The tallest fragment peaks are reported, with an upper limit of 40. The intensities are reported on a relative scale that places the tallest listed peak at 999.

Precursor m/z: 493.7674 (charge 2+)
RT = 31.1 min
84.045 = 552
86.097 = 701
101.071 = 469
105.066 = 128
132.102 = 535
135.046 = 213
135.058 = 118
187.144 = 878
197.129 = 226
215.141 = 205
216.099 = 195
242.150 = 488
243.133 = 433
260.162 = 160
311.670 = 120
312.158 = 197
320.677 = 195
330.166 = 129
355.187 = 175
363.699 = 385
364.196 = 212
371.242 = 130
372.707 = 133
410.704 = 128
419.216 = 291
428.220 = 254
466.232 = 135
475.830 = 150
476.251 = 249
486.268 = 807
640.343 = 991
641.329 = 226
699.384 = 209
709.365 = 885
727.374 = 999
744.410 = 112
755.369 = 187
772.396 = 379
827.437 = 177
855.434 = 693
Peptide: TLRDPGSQL 99%
Molecular formula: C41H71N13O15 | Calculated monoisotopic mass: 985.5193 Da | Error: +1.0 ppm | Explained intensity: 86% | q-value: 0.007 | Source protein: Cation-independent mannose-6-phosphate receptor (IGF2R, P11717) | Residues: 217-225 | Observed mass: 985.520 Da | Order not shown by the fragments: T1-L2, P5-G6
Annotated peaks: {"132.102": "y1", "260.162": "y2", "772.396": "y7", "215.141": "b2", "371.242": "b3", "486.268": "b4", "640.343": "b6", "320.677": "b6(2+)", "727.374": "b7", "364.196": "b7(2+)", "855.434": "b8", "428.220": "b8(2+)", "242.150": "y2-H2O", "243.133": "y2-NH3", "330.166": "y3-NH3", "755.369": "y7-NH3", "197.129": "b2-H2O", "311.670": "b6-H2O(2+)", "312.158": "b6-NH3(2+)", "709.365": "b7-H2O", "355.187": "b7-H2O(2+)", "419.216": "b8-H2O(2+)", "187.144": "a2", "699.384": "a7", "827.437": "a8", "216.099": "int SQ", "84.045": "imm(Q-NH3)", "86.097": "imm(L/I)", "101.071": "imm(Q)"}

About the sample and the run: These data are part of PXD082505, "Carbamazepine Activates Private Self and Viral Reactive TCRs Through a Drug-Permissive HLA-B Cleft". Material from Homo sapiens was analysed. Recorded for this sample: strain: 721.221 B-lymphoblastoid cell line (monoallelic HLA); material: cells; genotype: HLA-B*15:02; treatment: no drug; extract: HLA class I-bound peptides (W6/32 immunoprecipitation, acid elution). Proteolytic digestion was not part of the sample preparation. Recorded with HCD fragmentation (instrument: Orbitrap Fusion).